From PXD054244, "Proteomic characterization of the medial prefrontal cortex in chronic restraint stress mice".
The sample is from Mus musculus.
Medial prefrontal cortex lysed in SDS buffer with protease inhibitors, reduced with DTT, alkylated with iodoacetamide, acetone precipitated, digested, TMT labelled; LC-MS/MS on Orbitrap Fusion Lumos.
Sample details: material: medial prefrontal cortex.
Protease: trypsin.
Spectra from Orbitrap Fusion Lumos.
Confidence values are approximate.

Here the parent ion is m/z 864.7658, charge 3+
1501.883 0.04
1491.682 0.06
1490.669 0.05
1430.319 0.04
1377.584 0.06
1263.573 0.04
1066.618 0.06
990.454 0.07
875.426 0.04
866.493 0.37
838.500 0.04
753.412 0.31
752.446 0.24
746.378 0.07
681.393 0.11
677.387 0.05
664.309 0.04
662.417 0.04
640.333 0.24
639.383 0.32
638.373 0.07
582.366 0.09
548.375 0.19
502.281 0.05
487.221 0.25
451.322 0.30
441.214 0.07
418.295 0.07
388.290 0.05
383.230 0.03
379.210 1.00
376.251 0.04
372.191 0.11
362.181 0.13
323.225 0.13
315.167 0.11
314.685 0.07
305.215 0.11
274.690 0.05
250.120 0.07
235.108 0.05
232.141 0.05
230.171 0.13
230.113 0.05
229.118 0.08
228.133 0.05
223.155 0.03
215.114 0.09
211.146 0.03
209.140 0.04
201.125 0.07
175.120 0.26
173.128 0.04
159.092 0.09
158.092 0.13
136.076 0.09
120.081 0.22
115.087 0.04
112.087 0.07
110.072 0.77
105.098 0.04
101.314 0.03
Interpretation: (tmtpro)-YGDILHVINASDDEWWQAR
Est. probability: 0.99
Calculated monoisotopic mass: 2591.2729 Da
Observed mass: 2591.276 Da
Residues whose order the peaks leave open: Y1-D3, N9-D12, W15-A18
Peak labels: 110.072 (imm H), 112.087 (imm R-NH3), 136.076 (imm Y), 158.092 (y1-NH3), 159.092 (imm W), 175.120 (y1), 305.215 (whole tag), 487.221 (y7-NH3++), 502.281 (b6++), 640.333 (b3), 746.378 (y5), 753.412 (b4), 838.500 (a5), 866.493 (b5), 875.426 (y6), 990.454 (y7), 1377.584 (y11), 1490.669 (y12), 1491.682 (y12 isotope)